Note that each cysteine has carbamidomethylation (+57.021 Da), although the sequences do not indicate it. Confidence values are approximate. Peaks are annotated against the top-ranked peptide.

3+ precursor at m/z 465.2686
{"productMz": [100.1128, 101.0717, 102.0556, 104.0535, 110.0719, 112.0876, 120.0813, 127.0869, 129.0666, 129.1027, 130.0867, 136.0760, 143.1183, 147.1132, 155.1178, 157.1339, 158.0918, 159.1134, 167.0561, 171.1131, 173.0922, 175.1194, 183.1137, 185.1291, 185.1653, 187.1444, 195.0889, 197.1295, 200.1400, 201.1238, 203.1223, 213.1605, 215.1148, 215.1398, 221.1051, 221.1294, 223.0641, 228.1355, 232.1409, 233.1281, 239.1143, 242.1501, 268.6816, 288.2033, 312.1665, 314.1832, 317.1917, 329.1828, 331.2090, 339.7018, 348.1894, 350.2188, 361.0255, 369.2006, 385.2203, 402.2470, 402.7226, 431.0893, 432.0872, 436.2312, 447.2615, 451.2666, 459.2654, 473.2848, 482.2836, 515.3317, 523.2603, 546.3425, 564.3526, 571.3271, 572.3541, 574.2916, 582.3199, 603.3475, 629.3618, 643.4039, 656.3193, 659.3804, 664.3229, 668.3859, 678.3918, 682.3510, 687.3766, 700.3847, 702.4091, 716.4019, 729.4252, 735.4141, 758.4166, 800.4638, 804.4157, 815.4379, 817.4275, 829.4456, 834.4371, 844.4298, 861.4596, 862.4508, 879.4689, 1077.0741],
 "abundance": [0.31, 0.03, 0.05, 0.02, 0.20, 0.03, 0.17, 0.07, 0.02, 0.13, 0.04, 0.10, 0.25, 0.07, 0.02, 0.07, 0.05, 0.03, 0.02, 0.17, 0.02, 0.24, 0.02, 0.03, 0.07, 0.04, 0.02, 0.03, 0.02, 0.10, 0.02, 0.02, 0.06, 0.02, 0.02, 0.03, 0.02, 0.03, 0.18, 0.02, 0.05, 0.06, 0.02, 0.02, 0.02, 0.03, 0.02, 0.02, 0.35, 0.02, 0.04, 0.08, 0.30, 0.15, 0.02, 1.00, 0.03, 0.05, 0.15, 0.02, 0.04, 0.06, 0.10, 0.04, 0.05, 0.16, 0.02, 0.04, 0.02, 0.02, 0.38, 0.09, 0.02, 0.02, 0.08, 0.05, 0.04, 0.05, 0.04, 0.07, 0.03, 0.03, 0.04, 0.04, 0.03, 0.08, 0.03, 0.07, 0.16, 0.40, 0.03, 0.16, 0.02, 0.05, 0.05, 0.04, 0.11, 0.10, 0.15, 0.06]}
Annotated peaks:
  175.1194 y1
  232.1409 y2
  331.2090 y3
  402.2470 y4
  515.3317 y5
  572.3541 y6
  659.3804 y7
  716.4019 y8
  213.1605 b2
  350.2188 b3
  451.2666 b4
  564.3526 b5
  678.3918 b6
  339.7018 b6++
  735.4141 b7
  879.4689 b9
  158.0918 y1-NH3
  215.1148 y2-NH3
  314.1832 y3-NH3
  385.2203 y4-NH3
  582.3199 y12-H2O++
  546.3425 b5-H2O
  402.7226 b8-H2O++
  861.4596 b9-H2O
  862.4508 b9-NH3
  185.1653 a2
  459.2654 precursor-H2O+++
  143.1183 internal-GL-CO
  157.1339 internal-LA-CO
  171.1131 internal-GL
  185.1291 internal-LA
  187.1444 internal-TL-CO
  197.1295 internal-TL-H2O
  200.1400 internal-LN-CO
  215.1398 internal-TL
  221.1051 internal-HT-H2O
  228.1355 internal-LN
  239.1143 internal-HT
  242.1501 internal-GLA
  329.1828 internal-TLN
  110.0719 immonium H
  112.0876 immonium R-NH3
Interpretation: LVHTLNGSGLAVGR - 0.99
Modifications: none; Elemental formula: C60H104N20O18; Monoisotopic mass: 1392.7837 Da; Error: +0.2 ppm; Source protein: Serine--tRNA ligase (serS, A0A7H8UIK7); Protein positions: 384-397; Taxon: Enterobacter cloacae; Order not shown by the fragments: L1-V2

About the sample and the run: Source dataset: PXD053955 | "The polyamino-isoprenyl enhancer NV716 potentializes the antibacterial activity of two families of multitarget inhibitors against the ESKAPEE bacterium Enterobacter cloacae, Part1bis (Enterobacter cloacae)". Species: Enterobacter cloacae. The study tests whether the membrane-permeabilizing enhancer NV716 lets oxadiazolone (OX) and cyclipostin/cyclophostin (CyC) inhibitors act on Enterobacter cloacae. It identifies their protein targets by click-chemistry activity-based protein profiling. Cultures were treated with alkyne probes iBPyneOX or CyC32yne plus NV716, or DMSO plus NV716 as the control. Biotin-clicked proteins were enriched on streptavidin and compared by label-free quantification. Sample details: strain: ATCC 23355; material: cell lysate; extract: streptavidin enrichment of click-labelled proteins. Protein digestion was performed with trypsin. The instrument in this experiment was Q Exactive Plus. Note that fragments of known charge are reported as if singly charged.